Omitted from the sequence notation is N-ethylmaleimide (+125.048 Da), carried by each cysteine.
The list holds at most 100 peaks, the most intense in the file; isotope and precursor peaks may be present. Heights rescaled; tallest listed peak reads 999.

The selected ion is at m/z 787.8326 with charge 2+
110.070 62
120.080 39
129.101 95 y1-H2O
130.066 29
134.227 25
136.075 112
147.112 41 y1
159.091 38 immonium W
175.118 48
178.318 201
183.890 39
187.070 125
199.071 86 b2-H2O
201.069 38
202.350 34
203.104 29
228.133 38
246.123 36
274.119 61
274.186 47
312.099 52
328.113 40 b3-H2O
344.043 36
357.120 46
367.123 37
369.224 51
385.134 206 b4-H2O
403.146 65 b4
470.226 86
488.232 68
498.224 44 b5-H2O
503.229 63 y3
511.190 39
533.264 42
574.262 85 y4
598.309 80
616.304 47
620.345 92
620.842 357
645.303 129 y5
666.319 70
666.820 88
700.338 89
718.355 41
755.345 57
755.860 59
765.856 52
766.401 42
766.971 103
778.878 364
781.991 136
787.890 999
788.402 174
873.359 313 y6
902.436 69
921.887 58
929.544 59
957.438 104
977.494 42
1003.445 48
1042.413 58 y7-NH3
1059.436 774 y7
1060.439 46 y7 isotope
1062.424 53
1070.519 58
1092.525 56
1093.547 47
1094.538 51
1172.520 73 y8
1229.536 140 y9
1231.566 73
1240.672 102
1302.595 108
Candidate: ESEGIWCAACQK
Assignment confidence: secure, 99%
Mods: only the fixed ones | Chemical formula: C67H99N17O23S2 | Mass error: -2.2 ppm | Explained intensity: 31% | Bond coverage: 8 of 11 | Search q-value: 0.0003 | Precursor neutral mass: 1573.651 Da | Order taken from the database: E1-E3, C10-Q11

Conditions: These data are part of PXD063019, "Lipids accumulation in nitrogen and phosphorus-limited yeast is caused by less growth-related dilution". The study's record names Yarrowia lipolytica and Rhodotorula toruloides. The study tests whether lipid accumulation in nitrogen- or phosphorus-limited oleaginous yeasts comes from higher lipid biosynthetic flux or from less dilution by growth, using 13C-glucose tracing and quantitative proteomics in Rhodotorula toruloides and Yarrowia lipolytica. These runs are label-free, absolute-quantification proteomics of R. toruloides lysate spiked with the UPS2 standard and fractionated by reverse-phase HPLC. Conditions of this sample: strain: IFO0880; material: cells; method: label-free data-dependent acquisition, Orbitrap Fusion Lumos. The protease here was trypsin. Fragmentation technique: HCD.